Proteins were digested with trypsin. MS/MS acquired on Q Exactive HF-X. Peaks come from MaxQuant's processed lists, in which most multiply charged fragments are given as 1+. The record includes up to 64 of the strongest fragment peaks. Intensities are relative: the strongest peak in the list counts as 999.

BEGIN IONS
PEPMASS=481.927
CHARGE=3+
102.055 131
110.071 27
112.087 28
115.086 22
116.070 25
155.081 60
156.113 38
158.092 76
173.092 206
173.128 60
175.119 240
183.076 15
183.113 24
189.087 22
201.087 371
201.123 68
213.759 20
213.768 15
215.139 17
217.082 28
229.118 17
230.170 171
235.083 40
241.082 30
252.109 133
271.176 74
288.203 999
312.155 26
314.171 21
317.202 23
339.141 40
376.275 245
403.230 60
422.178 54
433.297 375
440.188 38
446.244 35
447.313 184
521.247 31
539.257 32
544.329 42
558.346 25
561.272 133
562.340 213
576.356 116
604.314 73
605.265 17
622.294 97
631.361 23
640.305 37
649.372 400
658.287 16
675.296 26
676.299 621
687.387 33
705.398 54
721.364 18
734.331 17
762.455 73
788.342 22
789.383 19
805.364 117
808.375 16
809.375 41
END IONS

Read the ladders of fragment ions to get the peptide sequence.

The precursor ion at m/z 481.927 carries charge 3+, so its neutral mass is 1442.759 Da.

Here is the y series, read from the C-terminus and starting from water plus a proton (19.018):
y1 376.275: +357.257 = K(+229.16)
y2 447.313: +71.038 = A
y3 576.356: +129.043 = E
y4 705.398: +129.042 = E
Delta mass, final y ion to intact peptide (MH+): 738.37 = a gap, not read here

b-ion ladder, read starting at the N-terminus, from a single proton (1.007):
b2 252.109: +251.102 = possibly H + N (order not shown)
b3 339.141: +87.032 = S
b4 440.188: +101.047 = T
b5 539.257: +99.069 = V
b6 640.305: +101.048 = T

b 640.305 plus y 705.398 differs from the neutral mass plus two protons by 99.07 = V

The steps fix {251.102}STVTVEEAK(+229.16), where a mass stands for residues that they leave open.

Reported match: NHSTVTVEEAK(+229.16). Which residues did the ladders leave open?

NH accounts for the 251.102 gap (calc. 251.102).
Its calculated mass is 1442.757 Da, and the precursor gives 1442.759.

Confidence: very strong, 99%
Annotated peaks: 376.275 (y1); 447.313 (y2); 230.170 (whole tag); 252.109 (b2); 102.055 (immonium E); 576.356 (y3); 622.294 (b6-H2O); 705.398 (y4); 422.178 (b4-H2O); 235.083 (b2-NH3); 339.141 (b3); 440.188 (b4); 640.305 (b6); 687.387 (y4-H2O); 539.257 (b5); 521.247 (b5-H2O); 110.071 (immonium H); 558.346 (y3-H2O); 721.364 (b7-H2O)